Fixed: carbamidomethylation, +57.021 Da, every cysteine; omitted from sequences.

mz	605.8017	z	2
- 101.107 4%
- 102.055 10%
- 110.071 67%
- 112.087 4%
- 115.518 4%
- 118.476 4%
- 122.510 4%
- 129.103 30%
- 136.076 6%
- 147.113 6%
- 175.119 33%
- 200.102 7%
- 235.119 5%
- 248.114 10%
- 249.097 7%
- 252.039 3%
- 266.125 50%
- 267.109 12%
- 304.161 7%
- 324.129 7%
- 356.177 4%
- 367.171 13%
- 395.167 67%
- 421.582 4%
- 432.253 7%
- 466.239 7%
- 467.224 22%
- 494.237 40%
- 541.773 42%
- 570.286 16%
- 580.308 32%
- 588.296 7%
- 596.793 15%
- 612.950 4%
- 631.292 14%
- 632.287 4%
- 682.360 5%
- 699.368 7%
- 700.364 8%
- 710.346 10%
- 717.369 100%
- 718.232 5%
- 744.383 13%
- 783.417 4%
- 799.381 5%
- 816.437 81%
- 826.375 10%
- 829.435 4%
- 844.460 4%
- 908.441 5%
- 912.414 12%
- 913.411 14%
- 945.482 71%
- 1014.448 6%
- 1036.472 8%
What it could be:
1. AGHEVHLYER - 99%
Mods: none
Chemical formula: C53H79N17O16
Calculated mass: 1209.5891 Da
Intensity explained: 79%
Cleavages seen: 9 of 9
Measured neutral mass: 1209.589 Da
Peak labels: 102.055 (immonium E) | 110.071 (immonium H) | 112.087 (immonium R-NH3) | 136.076 (immonium Y) | 175.119 (y_1+) | 248.114 (b_3-H2O+) | 249.097 (internal HE-H2O) | 266.125 (b_3+) | 267.109 (internal HE) | 304.161 (y_2+) | 324.129 (internal GHE) | 367.171 (a_4+) | 395.167 (b_4+) | 466.239 (a_5+) | 467.224 (y_3+) | 494.237 (b_5+) | 541.773 (y_8++) | 570.286 (y_9++) | 580.308 (y_4+) | 596.793 (p-H2O++) | 631.292 (b_6+) | 717.369 (y_5+) | 744.383 (b_7+) | 816.437 (y_6+) | 945.482 (y_7+)

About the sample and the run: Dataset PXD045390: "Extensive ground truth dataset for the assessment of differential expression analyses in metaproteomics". Protease: trypsin. Peptides were fragmented with HCD and the spectra were recorded on Orbitrap Exploris 480.